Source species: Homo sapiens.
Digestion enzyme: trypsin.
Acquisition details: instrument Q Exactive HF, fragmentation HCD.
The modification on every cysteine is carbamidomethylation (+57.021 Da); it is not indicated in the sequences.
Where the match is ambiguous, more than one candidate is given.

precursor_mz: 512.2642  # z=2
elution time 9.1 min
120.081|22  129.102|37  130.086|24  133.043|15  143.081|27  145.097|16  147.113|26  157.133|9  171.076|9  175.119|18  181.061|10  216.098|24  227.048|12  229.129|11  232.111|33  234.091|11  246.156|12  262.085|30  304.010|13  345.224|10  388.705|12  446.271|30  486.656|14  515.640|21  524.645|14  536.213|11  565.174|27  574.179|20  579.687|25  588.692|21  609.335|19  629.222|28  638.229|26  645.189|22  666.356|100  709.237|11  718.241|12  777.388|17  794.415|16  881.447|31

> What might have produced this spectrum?
AASQGYTVAR
Posterior probability: 0.99
Could also be: none found

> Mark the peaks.
666.356 -> y6; 881.447 -> y8; 446.271 -> y4; 143.081 -> b2; 609.335 -> y5; 175.119 -> y1; 777.388 -> y7-NH3; 794.415 -> y7; 388.705 -> y7-H2O^2; 246.156 -> y2; 229.129 -> y2-NH3; 345.224 -> y3